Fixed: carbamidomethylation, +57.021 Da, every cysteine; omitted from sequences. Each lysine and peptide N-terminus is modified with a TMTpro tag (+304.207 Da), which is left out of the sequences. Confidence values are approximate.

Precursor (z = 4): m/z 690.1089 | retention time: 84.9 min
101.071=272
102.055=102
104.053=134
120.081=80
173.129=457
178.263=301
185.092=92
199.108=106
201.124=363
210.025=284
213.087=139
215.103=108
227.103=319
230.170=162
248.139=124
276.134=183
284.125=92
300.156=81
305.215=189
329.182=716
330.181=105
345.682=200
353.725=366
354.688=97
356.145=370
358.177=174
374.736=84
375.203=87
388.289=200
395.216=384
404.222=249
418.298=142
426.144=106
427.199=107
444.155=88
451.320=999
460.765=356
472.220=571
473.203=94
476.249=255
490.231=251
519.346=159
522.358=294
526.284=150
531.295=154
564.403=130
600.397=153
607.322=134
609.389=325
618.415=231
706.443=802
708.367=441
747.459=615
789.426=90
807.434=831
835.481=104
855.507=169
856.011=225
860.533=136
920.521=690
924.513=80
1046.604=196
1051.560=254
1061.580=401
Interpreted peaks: 451.320 y1 +K, 522.358 y2 +A, 609.389 y3 +S, 706.443 y4 +P, 353.725 y4++, 835.481 y5 +E, 1061.580 y7 +PE, 531.295 y7++, 607.322 b3 +NGM, 708.367 b4 +T, 807.434 b5 +V, 920.521 b6 +L, 1051.560 b7 +M, 789.426 b5-H2O, 300.156 internal DAL, 356.145 internal PEE, 102.055 imm(E), 104.053 imm(M), 305.215 intact tag
Leading candidate: NGMTVLMMGSADALPEEPSAK
Estimated probability: 0.99
Next best: none
Modifications: only the fixed ones; Elemental formula: C105[13C]14H199N25[15N]4O38S3; Monoisotopic mass: 2756.4044 Da; Precursor error: +0.8 ppm; Cleavages seen: 11 of 20; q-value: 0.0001; Protein: Ubiquitin carboxyl-terminal hydrolase 14 (Usp14, Q9JMA1); Species: Mus musculus; Order not fixed by the main ion series: N1-M3, M8-L14, P15-E16

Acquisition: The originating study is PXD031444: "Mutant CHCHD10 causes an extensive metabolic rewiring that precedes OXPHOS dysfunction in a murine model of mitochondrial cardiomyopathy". The biological source of the sample is Mus musculus. Sample details: material: heart. The digesting enzyme was trypsin. Instrument: Orbitrap Fusion Lumos (fragmentation by HCD).